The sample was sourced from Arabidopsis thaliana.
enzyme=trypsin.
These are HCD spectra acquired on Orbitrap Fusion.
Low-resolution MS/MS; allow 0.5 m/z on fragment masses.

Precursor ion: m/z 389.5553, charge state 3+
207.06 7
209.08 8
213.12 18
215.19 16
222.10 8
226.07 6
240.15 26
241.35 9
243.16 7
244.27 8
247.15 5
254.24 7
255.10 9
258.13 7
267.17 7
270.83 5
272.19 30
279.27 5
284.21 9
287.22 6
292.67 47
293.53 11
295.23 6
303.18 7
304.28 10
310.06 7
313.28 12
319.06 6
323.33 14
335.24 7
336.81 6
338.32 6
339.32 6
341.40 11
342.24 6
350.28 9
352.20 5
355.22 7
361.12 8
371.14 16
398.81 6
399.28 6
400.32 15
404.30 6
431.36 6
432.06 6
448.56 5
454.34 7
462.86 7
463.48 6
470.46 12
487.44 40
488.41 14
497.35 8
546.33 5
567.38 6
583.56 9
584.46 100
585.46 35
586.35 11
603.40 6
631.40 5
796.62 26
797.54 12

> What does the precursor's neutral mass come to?
1165.644 Da, which is the difference m/z − 1.00728 multiplied by 3.

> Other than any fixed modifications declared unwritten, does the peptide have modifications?
No reportable modification.

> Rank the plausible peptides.
LEKPDPSKPR
Confidence in the match: 0.99
Could also be: none

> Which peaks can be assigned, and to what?
584.46 y5, 487.44 y4, 585.46 y5 M+1, 272.19 y2, 796.62 y7, 215.19 a2, 371.14 b3, 400.32 y3, 488.41 y4 M+1, 470.46 y4-NH3, 797.54 y7 M+1, 350.28 y6++, 583.56 b5, 244.27 y4++, 243.16 b2, 462.86 y8++, 398.81 y7++

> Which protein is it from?
Beta-glucosidase 23 (BGLU23, Q9SR37), residues 354 to 363; it is shared, with other genes numbering 2.

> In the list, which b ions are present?
b2, b3 and b5.